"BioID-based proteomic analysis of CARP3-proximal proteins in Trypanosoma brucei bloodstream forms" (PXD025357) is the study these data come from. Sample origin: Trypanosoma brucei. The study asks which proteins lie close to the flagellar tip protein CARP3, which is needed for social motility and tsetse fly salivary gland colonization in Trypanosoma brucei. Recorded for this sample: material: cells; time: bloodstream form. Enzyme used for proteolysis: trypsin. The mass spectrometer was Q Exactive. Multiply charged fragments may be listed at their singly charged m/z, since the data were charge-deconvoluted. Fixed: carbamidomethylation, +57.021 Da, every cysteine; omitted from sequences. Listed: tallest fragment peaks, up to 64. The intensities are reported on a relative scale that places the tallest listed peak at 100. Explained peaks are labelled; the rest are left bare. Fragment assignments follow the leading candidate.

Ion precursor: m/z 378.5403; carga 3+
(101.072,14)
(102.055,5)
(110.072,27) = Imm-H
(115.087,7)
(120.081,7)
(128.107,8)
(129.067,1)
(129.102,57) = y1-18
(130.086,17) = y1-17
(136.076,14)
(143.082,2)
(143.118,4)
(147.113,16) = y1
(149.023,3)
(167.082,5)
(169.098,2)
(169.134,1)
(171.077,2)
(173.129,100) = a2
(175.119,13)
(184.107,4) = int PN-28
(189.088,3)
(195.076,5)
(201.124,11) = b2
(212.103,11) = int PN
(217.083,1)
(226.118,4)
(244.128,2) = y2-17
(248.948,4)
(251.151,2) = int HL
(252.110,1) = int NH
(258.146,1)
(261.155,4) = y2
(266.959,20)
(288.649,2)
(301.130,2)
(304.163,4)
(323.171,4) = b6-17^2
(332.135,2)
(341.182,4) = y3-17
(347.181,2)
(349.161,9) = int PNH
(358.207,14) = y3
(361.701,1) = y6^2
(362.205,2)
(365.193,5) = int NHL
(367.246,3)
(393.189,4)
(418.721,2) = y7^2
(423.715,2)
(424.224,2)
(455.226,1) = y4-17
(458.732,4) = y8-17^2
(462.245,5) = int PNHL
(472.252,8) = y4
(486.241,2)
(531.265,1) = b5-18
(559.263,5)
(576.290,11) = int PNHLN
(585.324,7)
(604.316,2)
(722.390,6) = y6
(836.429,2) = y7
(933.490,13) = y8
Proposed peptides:
1. TVPNHLNPNK (99%)
Precursor error: +0.1 ppm
Cleavages seen: 7 of 9
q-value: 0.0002
Protein: Kinesin-like protein (Tb08.26A17.630, Q57XC6)
Measured neutral mass: 1132.599 Da